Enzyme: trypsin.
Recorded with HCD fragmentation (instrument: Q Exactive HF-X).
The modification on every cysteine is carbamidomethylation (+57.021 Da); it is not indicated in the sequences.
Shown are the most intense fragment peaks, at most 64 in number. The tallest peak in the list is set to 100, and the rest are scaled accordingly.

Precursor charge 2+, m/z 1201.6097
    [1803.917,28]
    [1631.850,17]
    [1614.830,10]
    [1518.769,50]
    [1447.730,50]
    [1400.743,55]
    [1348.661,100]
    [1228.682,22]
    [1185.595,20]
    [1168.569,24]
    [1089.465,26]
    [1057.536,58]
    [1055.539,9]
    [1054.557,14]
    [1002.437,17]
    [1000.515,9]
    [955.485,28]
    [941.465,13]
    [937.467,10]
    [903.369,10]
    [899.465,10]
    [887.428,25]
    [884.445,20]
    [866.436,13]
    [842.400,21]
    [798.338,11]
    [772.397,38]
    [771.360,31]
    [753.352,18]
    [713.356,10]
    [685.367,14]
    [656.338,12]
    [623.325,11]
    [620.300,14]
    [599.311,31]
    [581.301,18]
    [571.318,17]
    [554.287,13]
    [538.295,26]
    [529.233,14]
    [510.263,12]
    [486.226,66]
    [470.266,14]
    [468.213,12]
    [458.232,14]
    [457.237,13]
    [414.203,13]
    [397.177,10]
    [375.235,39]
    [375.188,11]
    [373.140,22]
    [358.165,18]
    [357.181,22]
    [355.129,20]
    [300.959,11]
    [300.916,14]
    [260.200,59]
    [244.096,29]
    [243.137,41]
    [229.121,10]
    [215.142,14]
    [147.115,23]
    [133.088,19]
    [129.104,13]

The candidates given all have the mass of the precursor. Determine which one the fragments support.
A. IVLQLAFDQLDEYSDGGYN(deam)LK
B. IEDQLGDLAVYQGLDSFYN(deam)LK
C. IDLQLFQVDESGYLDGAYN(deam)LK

(B)

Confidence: 99%
What each peak is: 1348.661 (y11), 486.226 (b4), 260.200 (y2), 1057.536 (y9), 1518.769 (y13), 1447.730 (y12), 243.137 (b2), 772.397 (y6), 771.360 (b7), 599.311 (b5), 244.096 (int DQ), 1803.917 (y16), 955.485 (b9), 538.295 (y4), 887.428 (y7), 1168.569 (y10-NH3), 147.115 (y1), 357.181 (int DQL), 373.140 (int EDQ), 1185.595 (y10), 884.445 (b8), 355.129 (int EDQ-H2O), 581.301 (b5-H2O), 753.352 (b7-H2O), 358.165 (b3), 1631.850 (y14), 571.318 (a5), 1054.557 (b10), 458.232 (a4), 685.367 (y5), 215.142 (a2), 414.203 (int DQLG), 866.436 (b8-H2O), 129.104 (y1-H2O), 656.338 (b6), 468.213 (b4-H2O), 937.467 (b9-H2O), 1614.830 (y14-NH3), 229.121 (int DL), 1000.515 (y8)